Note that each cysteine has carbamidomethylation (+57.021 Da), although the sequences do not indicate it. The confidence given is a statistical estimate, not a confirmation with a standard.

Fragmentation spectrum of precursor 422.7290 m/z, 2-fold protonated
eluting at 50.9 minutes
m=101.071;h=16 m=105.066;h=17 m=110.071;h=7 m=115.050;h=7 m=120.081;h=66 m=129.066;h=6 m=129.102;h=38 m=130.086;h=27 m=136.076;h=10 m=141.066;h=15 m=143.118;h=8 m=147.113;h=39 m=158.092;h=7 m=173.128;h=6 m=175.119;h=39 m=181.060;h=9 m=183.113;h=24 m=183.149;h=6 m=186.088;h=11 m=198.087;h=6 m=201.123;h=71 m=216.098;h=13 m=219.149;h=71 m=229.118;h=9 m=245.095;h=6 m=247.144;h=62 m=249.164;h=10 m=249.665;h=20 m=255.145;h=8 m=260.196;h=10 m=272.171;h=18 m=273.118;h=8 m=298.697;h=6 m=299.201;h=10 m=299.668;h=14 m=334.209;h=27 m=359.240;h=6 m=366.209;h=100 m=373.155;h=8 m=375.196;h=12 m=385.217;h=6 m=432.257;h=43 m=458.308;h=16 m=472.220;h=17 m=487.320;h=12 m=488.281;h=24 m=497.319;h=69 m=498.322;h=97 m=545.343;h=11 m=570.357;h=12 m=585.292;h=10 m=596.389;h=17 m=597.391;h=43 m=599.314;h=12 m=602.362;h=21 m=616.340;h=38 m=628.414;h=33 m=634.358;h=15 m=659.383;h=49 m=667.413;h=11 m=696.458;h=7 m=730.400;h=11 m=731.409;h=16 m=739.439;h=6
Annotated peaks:
m/z 175.119: y1
m/z 359.240: y3
m/z 488.281: y4
m/z 730.400: y6
m/z 158.092: y1-NH3
Proposed peptide: NIEELAR (0.90)
Mods: none; Formula: C35H61N11O13; Monoisotopic mass: 843.4450 Da; Precursor mass error: -1.9 ppm; Matched intensity: 6%; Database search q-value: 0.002

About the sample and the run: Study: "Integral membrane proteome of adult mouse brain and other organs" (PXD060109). Sample: Mus musculus. Recorded for this sample: genotype: wild type; material: bladder; extract: integral membrane fraction (carbonate-extracted); time: adult. Proteins were digested with trypsin.